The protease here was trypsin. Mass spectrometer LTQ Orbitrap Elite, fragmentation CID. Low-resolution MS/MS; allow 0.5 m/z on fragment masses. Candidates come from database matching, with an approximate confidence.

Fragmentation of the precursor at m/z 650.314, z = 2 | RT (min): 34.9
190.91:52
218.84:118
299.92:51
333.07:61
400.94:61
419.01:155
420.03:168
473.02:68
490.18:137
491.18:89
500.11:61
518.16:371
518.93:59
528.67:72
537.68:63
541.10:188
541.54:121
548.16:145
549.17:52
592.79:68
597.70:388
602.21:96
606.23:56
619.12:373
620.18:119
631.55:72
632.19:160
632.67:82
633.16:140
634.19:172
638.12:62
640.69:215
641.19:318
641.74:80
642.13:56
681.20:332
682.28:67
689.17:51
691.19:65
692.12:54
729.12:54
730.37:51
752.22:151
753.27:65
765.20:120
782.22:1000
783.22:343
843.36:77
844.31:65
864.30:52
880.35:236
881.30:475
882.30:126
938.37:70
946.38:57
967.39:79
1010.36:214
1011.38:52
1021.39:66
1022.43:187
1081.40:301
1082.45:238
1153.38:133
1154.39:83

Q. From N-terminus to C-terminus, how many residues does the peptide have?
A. 12 residues.

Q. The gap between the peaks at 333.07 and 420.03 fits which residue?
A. The match is serine (S): gap 86.96, residue mass 87.03.

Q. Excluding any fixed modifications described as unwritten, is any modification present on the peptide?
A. No.

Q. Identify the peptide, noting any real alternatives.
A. AFAEVYAQSDAK
Certainty: 99%
Next best: -

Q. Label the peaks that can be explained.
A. 190.91 = a2 | 333.07 = y3 | 400.94 = b4-H2O | 419.01 = b4 | 420.03 = y4 | 490.18 = a5 | 500.11 = b5-H2O | 518.16 = b5 | 541.10 = y10²⁺ | 548.16 = y5 | 549.17 = y5+i | 602.21 = y6-NH3 | 619.12 = y6 | 620.18 = y6+i | 641.19 = parent-H2O²⁺ | 681.20 = b6 | 682.28 = b6+i | 752.22 = b7 | 753.27 = b7+i | 765.20 = y7-NH3 | 782.22 = y7 | 783.22 = y7+i | 864.30 = y8-NH3 | 880.35 = b8 | 881.30 = y8 | 882.30 = y8+i | 967.39 = b9 | 1010.36 = y9 | 1011.38 = y9+i | 1081.40 = y10 | 1153.38 = b11 | 1154.39 = b11+i

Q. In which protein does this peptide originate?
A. Catalase-peroxidase (katG, A0A6P0BFD9, Rhizobium leguminosarum), residues 692 to 703 (other genes whose proteins hold it: 1).

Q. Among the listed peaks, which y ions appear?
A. y3, y4, y5, y6, y7, y8, y9 and y10.

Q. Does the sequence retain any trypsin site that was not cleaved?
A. None were missed.